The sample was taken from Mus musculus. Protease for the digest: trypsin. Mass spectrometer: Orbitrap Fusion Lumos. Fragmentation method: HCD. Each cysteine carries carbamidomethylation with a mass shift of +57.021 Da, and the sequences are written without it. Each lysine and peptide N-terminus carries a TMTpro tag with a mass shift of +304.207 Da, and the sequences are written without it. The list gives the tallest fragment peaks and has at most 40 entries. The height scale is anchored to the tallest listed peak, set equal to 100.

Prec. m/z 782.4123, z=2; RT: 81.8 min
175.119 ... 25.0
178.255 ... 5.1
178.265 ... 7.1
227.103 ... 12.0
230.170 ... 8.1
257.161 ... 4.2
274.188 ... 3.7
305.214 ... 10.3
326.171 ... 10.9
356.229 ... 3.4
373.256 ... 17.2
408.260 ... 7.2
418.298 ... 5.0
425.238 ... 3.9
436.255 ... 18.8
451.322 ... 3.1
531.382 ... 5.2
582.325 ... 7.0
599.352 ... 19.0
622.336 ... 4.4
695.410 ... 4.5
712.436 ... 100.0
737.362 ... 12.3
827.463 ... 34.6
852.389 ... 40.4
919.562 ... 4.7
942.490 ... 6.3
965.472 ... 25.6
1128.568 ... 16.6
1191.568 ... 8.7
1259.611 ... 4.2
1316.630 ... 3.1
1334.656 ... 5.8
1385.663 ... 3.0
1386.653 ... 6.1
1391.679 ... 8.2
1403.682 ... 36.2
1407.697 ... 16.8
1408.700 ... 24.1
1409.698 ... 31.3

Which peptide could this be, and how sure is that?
{"MWDDLPEVVR": "secure"}

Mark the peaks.
mz,ion
175.119,y1
227.103,int PE
257.161,y2-NH3
274.188,y2
305.214,whole tag
326.171,int DLP
356.229,y3-NH3
373.256,y3
408.260,a1
425.238,int PEVV
436.255,b1
582.325,y5-NH3
599.352,y5
622.336,b2
695.410,y6-NH3
712.436,y6
737.362,b3
827.463,y7
852.389,b4
942.490,y8
965.472,b5
1128.568,y9
1191.568,b7

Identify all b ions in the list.
b1, b2, b3, b4, b5 and b7.

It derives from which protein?
D-beta-hydroxybutyrate dehydrogenase, mitochondrial (Bdh1, Q80XN0), residues 260 to 269.